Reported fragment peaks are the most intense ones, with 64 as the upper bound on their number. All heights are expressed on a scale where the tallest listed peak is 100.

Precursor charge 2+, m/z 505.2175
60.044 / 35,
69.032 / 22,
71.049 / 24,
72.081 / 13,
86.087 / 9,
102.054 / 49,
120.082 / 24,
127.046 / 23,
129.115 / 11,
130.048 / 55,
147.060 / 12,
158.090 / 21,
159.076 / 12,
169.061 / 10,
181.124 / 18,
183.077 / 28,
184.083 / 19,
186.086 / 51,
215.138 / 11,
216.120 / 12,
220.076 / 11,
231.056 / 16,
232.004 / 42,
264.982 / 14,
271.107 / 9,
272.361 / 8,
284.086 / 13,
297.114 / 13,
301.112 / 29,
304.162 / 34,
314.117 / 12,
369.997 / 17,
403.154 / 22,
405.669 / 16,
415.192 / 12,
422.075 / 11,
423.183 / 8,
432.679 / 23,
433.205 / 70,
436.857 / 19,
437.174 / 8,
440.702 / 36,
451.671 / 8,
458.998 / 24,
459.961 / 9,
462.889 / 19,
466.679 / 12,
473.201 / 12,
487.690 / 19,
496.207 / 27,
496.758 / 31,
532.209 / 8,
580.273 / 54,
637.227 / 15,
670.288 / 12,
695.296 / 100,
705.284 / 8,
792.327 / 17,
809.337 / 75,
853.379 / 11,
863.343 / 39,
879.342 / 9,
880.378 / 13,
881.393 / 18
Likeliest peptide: [Acetyl]-SANDFEER (0.99)
Mods: acetylation on the N-terminus
Monoisotopic mass: 1008.4149 Da
Share of listed intensity explained: 55%
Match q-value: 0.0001
From protein: Large ribosomal subunit protein eL31 (rpl31R, I3R0V9)
Location: 2-9
Protein's organism: Haloferax mediterranei
Residues whose order the peaks leave open: E7-R8
Matched peaks:
60.044 / 35 <imm S>,
69.032 / 22 <none>,
71.049 / 24 <none>,
72.081 / 13 <none>,
86.087 / 9 <none>,
102.054 / 49 <a1+>,
120.082 / 24 <imm F>,
127.046 / 23 <none>,
129.115 / 11 <imm R>,
130.048 / 55 <b1+>,
147.060 / 12 <none>,
158.090 / 21 <y1-NH3+>,
159.076 / 12 <none>,
169.061 / 10 <none>,
181.124 / 18 <none>,
183.077 / 28 <b2-H2O+>,
184.083 / 19 <none>,
186.086 / 51 <int. AN>,
215.138 / 11 <none>,
216.120 / 12 <none>,
220.076 / 11 <none>,
231.056 / 16 <none>,
232.004 / 42 <none>,
264.982 / 14 <none>,
271.107 / 9 <none>,
272.361 / 8 <none>,
284.086 / 13 <none>,
297.114 / 13 <b3-H2O+>,
301.112 / 29 <int. AND>,
304.162 / 34 <y2+>,
314.117 / 12 <none>,
369.997 / 17 <none>,
403.154 / 22 <none>,
405.669 / 16 <none>,
415.192 / 12 <y3-H2O+>,
422.075 / 11 <none>,
423.183 / 8 <none>,
432.679 / 23 <none>,
433.205 / 70 <y3+>,
436.857 / 19 <none>,
437.174 / 8 <none>,
440.702 / 36 <y7++>,
451.671 / 8 <none>,
458.998 / 24 <none>,
459.961 / 9 <none>,
462.889 / 19 <none>,
466.679 / 12 <none>,
473.201 / 12 <none>,
487.690 / 19 <none>,
496.207 / 27 <precursor-H2O++>,
496.758 / 31 <none>,
532.209 / 8 <none>,
580.273 / 54 <y4+>,
637.227 / 15 <none>,
670.288 / 12 <none>,
695.296 / 100 <y5+>,
705.284 / 8 <none>,
792.327 / 17 <y6-NH3+>,
809.337 / 75 <y6+>,
853.379 / 11 <none>,
863.343 / 39 <y7-NH3+>,
879.342 / 9 <none>,
880.378 / 13 <y7+>,
881.393 / 18 <none>

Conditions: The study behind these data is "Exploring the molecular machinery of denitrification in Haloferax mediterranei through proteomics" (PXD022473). The origin of the sample is Haloferax mediterranei ATCC 33500. Sample conditions: strain: R-4 (ATCC 33500); material: membrane fraction (detergent micelles); genotype: wild type; treatment: anaerobic with 50 mM nitrate (denitrifying); time: 6 days anaerobic incubation; medium: 20% salt water with 0.5% yeast extract; extract: Triton X-100 solubilised membrane proteins; method: reversed-phase peptide LC, positive ESI QTOF, Auto MS/MS. Enzyme used for proteolysis: trypsin. These are CID spectra.